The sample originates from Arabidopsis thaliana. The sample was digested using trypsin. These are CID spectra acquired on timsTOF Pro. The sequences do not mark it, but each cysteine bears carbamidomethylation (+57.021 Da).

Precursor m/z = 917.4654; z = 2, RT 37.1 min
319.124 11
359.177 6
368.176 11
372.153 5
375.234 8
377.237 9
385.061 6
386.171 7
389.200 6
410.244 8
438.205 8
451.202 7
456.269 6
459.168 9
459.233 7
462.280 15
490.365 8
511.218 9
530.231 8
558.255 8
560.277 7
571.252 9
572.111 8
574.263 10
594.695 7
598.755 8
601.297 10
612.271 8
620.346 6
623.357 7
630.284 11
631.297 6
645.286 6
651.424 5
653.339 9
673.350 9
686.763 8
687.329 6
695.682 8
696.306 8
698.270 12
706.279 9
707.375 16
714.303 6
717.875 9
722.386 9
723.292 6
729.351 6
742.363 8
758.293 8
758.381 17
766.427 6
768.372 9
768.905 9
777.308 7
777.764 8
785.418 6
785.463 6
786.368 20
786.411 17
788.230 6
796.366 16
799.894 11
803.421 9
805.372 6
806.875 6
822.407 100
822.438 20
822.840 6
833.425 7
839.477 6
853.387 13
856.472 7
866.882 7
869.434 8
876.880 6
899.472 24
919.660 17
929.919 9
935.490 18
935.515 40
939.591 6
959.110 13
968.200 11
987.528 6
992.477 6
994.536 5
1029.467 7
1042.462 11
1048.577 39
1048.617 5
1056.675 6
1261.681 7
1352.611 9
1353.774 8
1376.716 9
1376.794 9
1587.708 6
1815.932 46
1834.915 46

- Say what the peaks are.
  y3 (375.23), y4 (462.28), y6 (620.35), y7 (707.38), y8 (822.41), y9 (935.49), y10 (1048.58), y13 (1261.68), y14 (1376.72), y17²⁺ (803.42), b7 (630.28), b9 (786.37), b10 (899.47), y8-NH3 (805.37), y9-H2O²⁺ (459.23), b7-H2O (612.27), b9-H2O (768.37), b11-H2O (994.54), a9 (758.38)

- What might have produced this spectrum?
  1. LDATGN[+0.9840]GGVIIDSGTSVTR (prob. 98%)

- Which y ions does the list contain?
  y3, y4, y6, y7, y8, y9, y10, y13, y14 and y17.

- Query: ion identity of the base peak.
  Ion y8 is the peak at m/z 822.407: the last 8 residues (DSGTSVTR), charge 1+.

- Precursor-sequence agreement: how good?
  From the calculated m/z, 917.4631, an error of +2.5 ppm follows.